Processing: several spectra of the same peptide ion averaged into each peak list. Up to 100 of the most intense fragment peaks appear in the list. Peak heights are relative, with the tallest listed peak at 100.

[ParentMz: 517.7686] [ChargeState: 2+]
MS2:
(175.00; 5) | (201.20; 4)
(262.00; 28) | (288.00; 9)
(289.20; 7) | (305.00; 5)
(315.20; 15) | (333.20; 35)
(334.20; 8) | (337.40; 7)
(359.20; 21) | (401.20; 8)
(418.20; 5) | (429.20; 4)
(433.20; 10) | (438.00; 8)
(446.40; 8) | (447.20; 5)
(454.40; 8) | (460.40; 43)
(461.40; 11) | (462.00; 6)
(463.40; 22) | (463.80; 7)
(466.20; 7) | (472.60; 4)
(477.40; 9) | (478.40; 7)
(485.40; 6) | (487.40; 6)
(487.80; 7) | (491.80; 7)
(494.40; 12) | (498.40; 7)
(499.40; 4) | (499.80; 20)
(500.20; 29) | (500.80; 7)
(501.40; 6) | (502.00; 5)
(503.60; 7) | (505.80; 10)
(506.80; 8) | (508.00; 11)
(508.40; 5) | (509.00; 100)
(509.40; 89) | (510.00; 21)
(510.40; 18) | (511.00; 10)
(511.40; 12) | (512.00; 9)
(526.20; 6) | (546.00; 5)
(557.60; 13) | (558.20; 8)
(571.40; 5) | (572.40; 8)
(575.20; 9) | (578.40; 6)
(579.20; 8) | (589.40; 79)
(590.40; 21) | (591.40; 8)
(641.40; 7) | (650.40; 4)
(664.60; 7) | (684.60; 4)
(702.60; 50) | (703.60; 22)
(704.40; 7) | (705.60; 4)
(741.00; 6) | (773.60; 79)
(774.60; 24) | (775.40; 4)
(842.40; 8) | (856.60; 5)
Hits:
  C[Carbamidomethyl]TALETALR - 0.99
PTMs: carbamidomethylation on C1 | Bonds covered: 6 of 8
Matched peaks: 262.00 -> b2, 315.20 -> b3-H2O, 333.20 -> b3, 359.20 -> y3, 438.00 -> y8++, 446.40 -> b4, 460.40 -> y4, 461.40 -> y4 isotope, 509.00 -> prec-H2O++, 571.40 -> y5-H2O, 572.40 -> y5-NH3, 575.20 -> b5, 589.40 -> y5, 590.40 -> y5 isotope, 702.60 -> y6, 703.60 -> y6 isotope, 773.60 -> y7, 774.60 -> y7 isotope, 842.40 -> b8-H2O, 856.60 -> y8-H2O

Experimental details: Sampled organism(s): Danio rerio. Note that fragmentation was by CID. Low-resolution MS/MS; allow 0.5 m/z on fragment masses.